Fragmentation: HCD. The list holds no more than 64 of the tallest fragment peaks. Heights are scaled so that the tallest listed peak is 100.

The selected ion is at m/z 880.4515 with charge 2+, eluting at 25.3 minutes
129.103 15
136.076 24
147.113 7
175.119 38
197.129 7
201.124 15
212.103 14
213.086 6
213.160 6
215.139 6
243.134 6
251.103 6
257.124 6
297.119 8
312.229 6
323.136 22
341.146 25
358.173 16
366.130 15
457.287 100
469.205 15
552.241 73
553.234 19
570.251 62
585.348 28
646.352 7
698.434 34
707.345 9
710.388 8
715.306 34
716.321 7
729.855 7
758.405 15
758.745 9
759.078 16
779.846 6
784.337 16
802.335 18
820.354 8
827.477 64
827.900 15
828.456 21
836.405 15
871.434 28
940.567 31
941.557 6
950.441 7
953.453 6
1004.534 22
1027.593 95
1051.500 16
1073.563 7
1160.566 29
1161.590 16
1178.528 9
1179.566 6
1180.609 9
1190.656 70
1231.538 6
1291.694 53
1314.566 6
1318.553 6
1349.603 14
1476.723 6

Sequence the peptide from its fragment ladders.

The uncharged mass of the precursor at m/z 880.4515 (2+) is 1758.888 Da.

Start at 19.018 (water plus a proton) and follow the y series from the C-terminus:
y1 175.119: +156.101 = R
y(n) 457.287: +282.168 = a gap, not read here
y(n) 585.348: +128.061 = Q
y(n) 698.434: +113.086 = L/I
y(n) 827.477: +129.043 = E
y(n) 940.567: +113.090 = L/I
y(n) 1027.593: +87.026 = S
y(n) 1190.656: +163.063 = Y
y(n) 1291.694: +101.038 = T
Delta (MH+ - last y): 468.20 = a gap, not read here

Take a proton (1.007) as the start and read the b series from the N-terminus:
b2 213.086: +212.079 = a mass that would fit D + P
b3 341.146: +128.060 = Q
b4 469.205: +128.059 = Q
b5 570.251: +101.046 = T
b7 820.354: +250.103 = a mass that would fit S + Y

Combined: <gap 212.079>QQTYSLELQ<gap 282.168>R. These steps give only the mass of each gap. Read L as L or I.

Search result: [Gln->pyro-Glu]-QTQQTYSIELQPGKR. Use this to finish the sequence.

212.079 = [Gln->pyro-Glu]-QT (calculated 212.080)
282.168 = PGK (calculated 282.169)
Total: 1758.890 Da calculated, 1758.888 Da from the precursor.

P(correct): 99%
Peak assignments: 136.076 (imm. Y); 175.119 (y(1)); 201.124 (int(SI)); 213.086 (b(2)); 215.139 (int(IE-CO)); 243.134 (int(IE)); 251.103 (int(YS)); 257.124 (int(QQ)); 323.136 (b(3)-H2O); 341.146 (b(3)); 358.173 (int(TQQ)); 457.287 (y(4)); 469.205 (b(4)); 552.241 (b(5)-H2O); 553.234 (b(5)-NH3); 570.251 (b(5)); 585.348 (y(5)); 646.352 (y(11)++); 698.434 (y(6)); 710.388 (y(12)++); 715.306 (b(6)-H2O); 802.335 (b(7)-H2O); 820.354 (b(7)); 827.477 (y(7)); 871.434 (parent-H2O++); 940.567 (y(8)); 1027.593 (y(9)); 1190.656 (y(10)); 1291.694 (y(11))